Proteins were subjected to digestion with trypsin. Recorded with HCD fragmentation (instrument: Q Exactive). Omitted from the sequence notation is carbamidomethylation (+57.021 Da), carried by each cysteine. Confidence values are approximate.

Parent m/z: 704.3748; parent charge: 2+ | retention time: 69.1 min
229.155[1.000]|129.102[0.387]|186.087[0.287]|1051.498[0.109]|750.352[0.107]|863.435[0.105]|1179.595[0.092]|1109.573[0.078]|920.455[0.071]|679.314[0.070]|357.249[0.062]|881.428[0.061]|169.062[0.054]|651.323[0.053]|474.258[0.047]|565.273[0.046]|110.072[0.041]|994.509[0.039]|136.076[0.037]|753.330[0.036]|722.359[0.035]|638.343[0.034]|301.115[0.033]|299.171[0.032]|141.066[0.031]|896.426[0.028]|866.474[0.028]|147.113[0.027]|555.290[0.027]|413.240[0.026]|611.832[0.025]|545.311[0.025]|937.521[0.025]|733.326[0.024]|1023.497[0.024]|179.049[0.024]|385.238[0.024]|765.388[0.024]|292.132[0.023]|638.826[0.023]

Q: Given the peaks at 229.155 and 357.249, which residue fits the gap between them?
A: That is a gap of 128.094, so it matches lysine (K) (residue mass 128.095).

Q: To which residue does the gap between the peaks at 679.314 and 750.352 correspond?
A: Delta = 71.038; match: alanine (A) (residue mass 71.037).

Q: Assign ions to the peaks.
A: 229.155 y2 | 357.249 y3 | 545.311 y5 | 937.521 y9 | 1109.573 y11 | 555.290 y11²⁺ | 611.832 y12²⁺ | 186.087 b2 | 299.171 b3 | 679.314 b7 | 750.352 b8 | 863.435 b9 | 920.455 b10 | 1051.498 b11 | 1179.595 b12 | 638.826 b13²⁺ | 169.062 b2-NH3 | 733.326 b8-NH3 | 651.323 a7 | 722.359 a8 | 1023.497 a11 | 110.072 immonium H

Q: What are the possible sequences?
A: ANIGDAHALGMKPL
Conf.: 99%

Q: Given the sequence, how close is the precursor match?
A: The calculated value is m/z 704.3743, and the resulting error is +0.7 ppm.